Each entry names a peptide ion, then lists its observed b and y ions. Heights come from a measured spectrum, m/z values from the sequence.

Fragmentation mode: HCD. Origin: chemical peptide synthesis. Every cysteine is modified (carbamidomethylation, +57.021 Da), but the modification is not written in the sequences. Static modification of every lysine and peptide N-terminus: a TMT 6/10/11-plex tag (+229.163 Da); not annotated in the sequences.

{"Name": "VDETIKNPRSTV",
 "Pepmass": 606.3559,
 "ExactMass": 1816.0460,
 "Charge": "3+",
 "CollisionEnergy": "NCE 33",
 "msms": [[118.0863, 30, "y1"], [219.1339, 80, "y2"], [306.1660, 40, "y3"], [329.2386, 130, "b1"], [444.2656, 529, "b2"], [515.8140, 70, "y7^2"], [559.3198, 160, "y5"], [572.3560, 50, "y8^2"], [572.8525, 509, "b6^2"], [622.8798, 340, "y9^2"], [629.8740, 999, "b7^2"], [673.3628, 60, "y6"], [674.3558, 130, "b4"], [678.4004, 60, "b8^2"], [687.4011, 999, "y10^2"], [744.9146, 270, "y11^2"]]}

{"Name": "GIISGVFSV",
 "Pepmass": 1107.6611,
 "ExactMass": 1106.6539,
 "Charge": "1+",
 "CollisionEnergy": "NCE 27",
 "msms": [[287.1917, 50, "b1"], [352.1867, 20, "y3"], [400.2757, 310, "b2"], [513.3598, 549, "b3"], [595.3086, 10, "y6"], [600.3918, 310, "b4"], [657.4133, 320, "b5"], [708.3926, 30, "y7"], [756.4817, 999, "b6"], [903.5501, 669, "b7"], [990.5822, 350, "b8"]]}

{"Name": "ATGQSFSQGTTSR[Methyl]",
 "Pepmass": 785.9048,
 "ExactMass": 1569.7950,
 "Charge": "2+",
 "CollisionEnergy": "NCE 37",
 "msms": [[189.1346, 709, "y1"], [276.1666, 140, "y2"], [301.2073, 999, "b1"], [377.2143, 80, "y3"], [402.2550, 420, "b2"], [459.2765, 240, "b3"], [478.2620, 30, "y4"], [535.2834, 140, "y5"], [587.3350, 569, "b4"], [663.3420, 140, "y6"], [674.3671, 490, "b5"], [750.3741, 240, "y7"], [821.4355, 430, "b6"], [897.4424, 150, "y8"], [908.4675, 330, "b7"], [984.4745, 280, "y9"], [1036.5261, 190, "b8"], [1093.5476, 140, "b9"], [1112.5331, 70, "y10"], [1169.5546, 310, "y11"], [1194.5952, 130, "b10"], [1270.6022, 380, "y12"], [1295.6429, 40, "b11"], [1382.6749, 80, "b12"]]}

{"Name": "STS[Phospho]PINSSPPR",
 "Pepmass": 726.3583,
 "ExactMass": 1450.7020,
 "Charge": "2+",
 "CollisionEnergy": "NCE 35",
 "msms": [[175.1190, 360, "y1"], [272.1717, 90, "y2"], [317.2022, 190, "b1"], [369.2245, 410, "y3"], [418.2499, 90, "b2"], [456.2565, 90, "y4"], [543.2885, 150, "y5"], [657.3315, 140, "y6"], [795.3851, 40, "b5"], [867.4683, 999, "y8"]]}

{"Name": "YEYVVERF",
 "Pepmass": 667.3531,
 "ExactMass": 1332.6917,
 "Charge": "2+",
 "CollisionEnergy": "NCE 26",
 "msms": [[166.0863, 110, "y1"], [322.1874, 350, "y2"], [393.2336, 150, "b1"], [522.2761, 350, "b2"], [584.8137, 999, "b7^2"], [685.3395, 210, "b3"], [784.4079, 569, "b4"], [812.4301, 440, "y6"], [883.4763, 599, "b5"], [941.4727, 330, "y7"], [1012.5189, 589, "b6"]]}

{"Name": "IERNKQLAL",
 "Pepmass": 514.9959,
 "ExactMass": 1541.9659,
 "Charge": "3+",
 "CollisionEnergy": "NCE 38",
 "msms": [[132.1019, 999, "y1"], [203.1390, 999, "y2"], [314.7026, 999, "b3^2"], [343.2543, 500, "b1"], [472.2969, 999, "b2"], [536.3455, 999, "y7^2"], [550.3530, 500, "b5^2"]]}

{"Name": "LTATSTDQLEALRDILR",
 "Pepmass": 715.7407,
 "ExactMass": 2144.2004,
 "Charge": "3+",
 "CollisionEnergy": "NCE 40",
 "msms": [[175.1190, 999, "y1"], [288.2030, 90, "y2"], [336.7112, 20, "y5^2"], [343.2543, 330, "b1"], [393.2532, 20, "y6^2"], [401.2871, 639, "y3"], [428.7718, 220, "y7^2"], [444.3019, 220, "b2"], [493.2931, 30, "y8^2"], [515.3391, 280, "b3"], [516.3140, 180, "y4"], [549.8351, 30, "y9^2"], [613.8644, 500, "y10^2"], [616.3867, 290, "b4"], [671.3779, 40, "y11^2"], [672.4152, 10, "y5"], [703.4188, 190, "b5"], [721.9017, 20, "y12^2"], [765.4177, 50, "y13^2"], [785.4992, 20, "y6"], [804.4664, 100, "b6"], [815.9416, 70, "y14^2"], [851.4601, 80, "y15^2"], [856.5363, 50, "y7"], [872.9676, 300, "b14^2"], [901.9839, 160, "y16^2"], [919.4934, 450, "b7"], [929.5096, 90, "b15^2"], [986.0516, 110, "b16^2"], [1047.5520, 180, "b8"], [1098.6630, 20, "y9"], [1160.6360, 30, "b9"], [1226.7216, 20, "y10"], [1289.6786, 30, "b10"], [1360.7157, 10, "b11"]]}

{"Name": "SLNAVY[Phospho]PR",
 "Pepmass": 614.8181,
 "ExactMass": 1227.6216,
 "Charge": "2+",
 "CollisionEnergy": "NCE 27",
 "msms": [[175.1190, 529, "y1"], [272.1717, 889, "y2"], [317.2022, 539, "b1"], [430.2863, 559, "b2"], [515.2014, 490, "y3"], [544.3292, 559, "b3"], [685.3069, 400, "y5"], [714.4348, 999, "b5"], [799.3499, 360, "y6"], [912.4339, 200, "y7"], [957.4644, 949, "b6"]]}

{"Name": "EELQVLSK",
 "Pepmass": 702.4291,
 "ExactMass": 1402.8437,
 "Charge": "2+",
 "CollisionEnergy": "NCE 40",
 "msms": [[359.2128, 430, "b1"], [376.2757, 380, "y1"], [463.3078, 509, "y2"], [488.2554, 779, "b2"], [576.3918, 470, "y3"], [601.3395, 490, "b3"], [675.4603, 270, "y4"], [729.3980, 999, "b4"], [803.5188, 160, "y5"], [828.4664, 509, "b5"], [916.6029, 130, "y6"], [941.5505, 260, "b6"], [1028.5825, 90, "b7"], [1045.6455, 90, "y7"]]}

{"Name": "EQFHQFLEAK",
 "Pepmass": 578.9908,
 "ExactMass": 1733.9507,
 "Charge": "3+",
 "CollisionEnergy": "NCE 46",
 "msms": [[359.2128, 360, "b1"], [376.2757, 190, "y1"], [386.2030, 110, "b4^2"], [447.3128, 280, "y2"], [450.2323, 110, "b5^2"], [487.2714, 999, "b2"], [576.3555, 210, "y3"], [634.3398, 709, "b3"], [689.4395, 120, "y4"], [771.3987, 150, "b4"], [836.5079, 60, "y5"], [899.4573, 10, "b5"]]}

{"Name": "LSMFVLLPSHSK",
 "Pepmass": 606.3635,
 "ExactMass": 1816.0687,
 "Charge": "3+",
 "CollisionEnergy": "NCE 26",
 "msms": [[300.6870, 160, "y3^2"], [343.2543, 20, "b1"], [344.2030, 40, "y4^2"], [376.2757, 50, "y1"], [392.7294, 999, "y5^2"], [449.2714, 160, "y6^2"], [463.3078, 160, "y2"], [505.8134, 30, "y7^2"], [561.3268, 20, "b3"], [677.8914, 40, "b10^2"], [687.3987, 90, "y4"], [708.3952, 120, "b4"], [721.4073, 40, "b11^2"], [784.4515, 779, "y5"], [807.4636, 370, "b5"], [897.5355, 40, "y6"], [920.5477, 470, "b6"], [1033.6317, 370, "b7"], [1217.7166, 20, "b9"]]}

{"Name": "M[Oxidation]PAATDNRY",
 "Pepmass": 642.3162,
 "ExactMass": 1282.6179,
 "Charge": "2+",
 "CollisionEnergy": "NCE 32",
 "msms": [[182.0812, 20, "y1"], [338.1823, 10, "y2"], [377.2056, 260, "b1"], [452.2252, 999, "y3"], [545.2955, 30, "b3"], [551.7793, 50, "b8^2"], [567.2521, 20, "y4"], [616.3326, 50, "b4"], [668.2998, 20, "y5"], [717.3802, 20, "b5"], [739.3369, 30, "y6"], [810.3741, 20, "y7"], [832.4072, 230, "b6"], [907.4268, 440, "y8"], [946.4501, 10, "b7"]]}

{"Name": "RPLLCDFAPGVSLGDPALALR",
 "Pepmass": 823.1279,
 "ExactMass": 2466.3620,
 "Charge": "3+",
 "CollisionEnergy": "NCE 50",
 "msms": [[175.1190, 400, "y1"], [193.6393, 10, "b1^2"], [272.1843, 10, "y5^2"], [288.2030, 60, "y2"], [298.7077, 50, "b3^2"], [355.2498, 30, "b4^2"], [359.2401, 60, "y3"], [386.2713, 210, "b1"], [435.2651, 90, "b5^2"], [472.3242, 50, "y4"], [483.3241, 20, "b2"], [492.7785, 819, "b6^2"], [543.3613, 50, "y5"], [566.3127, 70, "b7^2"], [596.4081, 50, "b3"], [601.8313, 40, "b8^2"], [640.4141, 999, "y6"], [678.8684, 20, "b10^2"], [709.4922, 50, "b4"], [755.4410, 40, "y7"], [812.4625, 20, "y8"], [869.5229, 30, "b5"], [925.5466, 20, "y9"], [984.5498, 400, "b6"], [1012.5786, 20, "y10"], [1131.6182, 50, "b7"], [1168.6685, 10, "y12"], [1202.6553, 30, "b8"]]}